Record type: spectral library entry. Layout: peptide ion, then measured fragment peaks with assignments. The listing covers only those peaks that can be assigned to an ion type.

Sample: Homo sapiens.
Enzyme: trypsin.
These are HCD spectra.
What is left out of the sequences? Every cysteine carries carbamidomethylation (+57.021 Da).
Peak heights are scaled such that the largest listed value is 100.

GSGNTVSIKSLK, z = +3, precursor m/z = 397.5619
	117.066 (42.1) <a2>
	127.050 (16.1) <b2-H2O>
	129.102 (29.8) <y1-H2O>
	130.086 (10.5) <y1-NH3>
	145.061 (41.6) <b2>
	147.113 (19.5) <y1>
	172.071 (17.3) <internal-GN>
	173.128 (29.7) <internal-TV-CO>
	184.071 (8.0) <b3-H2O>
	188.102 (4.1) <internal-NT-CO>
	201.123 (9.5) <internal-TV>
	216.097 (7.0) <internal-NT>
	242.185 (3.9) <y2-H2O>
	255.108 (16.5) <internal-GNT-H2O>
	260.195 (5.6) <y2>
	273.118 (18.5) <internal-GNT>
	329.217 (7.9) <y3-H2O>
	338.224 (12.2) <y6(2+)>
	347.228 (28.0) <y3>
	378.556 (6.6) <y11(3+)>
	387.757 (8.7) <y7(2+)>
	391.558 (18.6) <precursor-H2O(3+)>
	399.162 (9.7) <b5-H2O>
	416.250 (5.2) <internal-SIKS>
	429.275 (14.9) <y8-H2O(2+)>
	438.281 (18.0) <y8(2+)>
	457.311 (5.8) <y4-H2O>
	475.324 (22.0) <y4>
	486.299 (8.3) <y9-H2O(2+)>
	486.791 (14.9) <y9-NH3(2+)>
	495.303 (14.4) <y9(2+)>
	514.809 (12.7) <y10-H2O(2+)>
	515.303 (21.7) <y10-NH3(2+)>
	523.813 (34.8) <y10(2+)>
	588.406 (14.1) <y5>
	657.431 (6.1) <y6-H2O>
	675.438 (100.0) <y6>
	774.506 (30.3) <y7>
	875.552 (12.2) <y8>
Chance of being right: 99%

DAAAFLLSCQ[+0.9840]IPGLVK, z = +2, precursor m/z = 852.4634
	120.082 (22.0) <immonium F>
	129.103 (9.0) <y1-H2O>
	130.087 (7.5) <y1-NH3>
	133.044 (4.0) <immonium C(cam)>
	143.082 (4.6) <internal-AA>
	147.114 (15.1) <y1>
	155.082 (6.6) <internal-PG>
	159.078 (8.9) <a2>
	173.130 (6.4) <internal-LS-CO>
	183.150 (7.8) <internal-IP-CO>
	187.073 (18.4) <b2>
	201.125 (4.7) <internal-LS>
	211.145 (6.2) <internal-IP>
	214.120 (6.7) <internal-AAA>
	219.114 (4.9) <internal-AF>
	233.166 (6.1) <internal-FL-CO>
	246.183 (14.1) <y2>
	258.110 (44.5) <b3>
	261.161 (6.2) <internal-FL>
	268.167 (17.5) <internal-IPG>
	290.151 (5.2) <internal-AAF>
	329.148 (34.7) <b4>
	332.199 (5.6) <internal-AFL>
	367.237 (14.2) <internal-PGLV>
	448.221 (5.0) <a5>
	476.216 (21.7) <b5>
	490.199 (4.8) <internal-LSCQ[+0.9840]>
	513.343 (100.0) <y5>
	561.306 (4.0) <a6>
	589.302 (14.9) <b6>
	626.430 (6.7) <y6>
	702.382 (5.1) <b7>
	915.501 (11.3) <y8>
	1002.537 (23.9) <y9>
	1115.620 (18.6) <y10>
	1228.706 (7.9) <y11>
	1229.703 (10.2) <y11 M+1>
Chance of being right: 99%

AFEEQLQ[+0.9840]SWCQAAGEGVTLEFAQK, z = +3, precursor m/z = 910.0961
	101.072 (22.9) <immonium Q>
	120.082 (70.3) <immonium F>
	129.103 (32.7) <y1-H2O>
	130.088 (10.8) <y1-NH3>
	133.044 (12.8) <immonium C(cam)>
	147.114 (55.1) <y1>
	159.093 (34.4) <immonium W>
	187.072 (24.6) <internal-GE>
	191.119 (49.8) <a2>
	197.130 (39.8) <internal-TL-H2O>
	200.104 (11.5) <internal-QA>
	215.141 (36.2) <internal-TL>
	219.114 (47.9) <b2>
	240.100 (13.4) <internal-EQ-H2O>
	241.084 (9.7) <internal-EE-H2O>
	243.135 (13.4) <internal-LQ[+0.9840]>
	244.095 (23.3) <internal-GEG>
	257.161 (10.5) <y2-H2O>
	258.111 (25.3) <internal-EQ>
	258.146 (20.6) <y2-NH3>
	259.093 (10.0) <internal-EE>
	275.173 (28.9) <y2>
	277.120 (25.7) <internal-FE>
	289.099 (33.3) <internal-CQ>
	346.211 (35.3) <y3>
	348.160 (10.8) <b3>
	406.163 (10.0) <internal-FEE>
	477.202 (10.9) <b4>
	493.279 (59.8) <y4>
	605.262 (26.0) <b5>
	622.324 (45.2) <y5>
	700.333 (10.3) <b6-H2O>
	718.345 (27.0) <b6>
	735.400 (35.6) <y6>
	836.459 (100.0) <y7>
	847.387 (33.3) <b7>
	934.414 (9.7) <b8>
	992.551 (73.1) <y9>
	1178.617 (73.7) <y11>
	1249.635 (24.8) <y12>
Chance of being right: 95%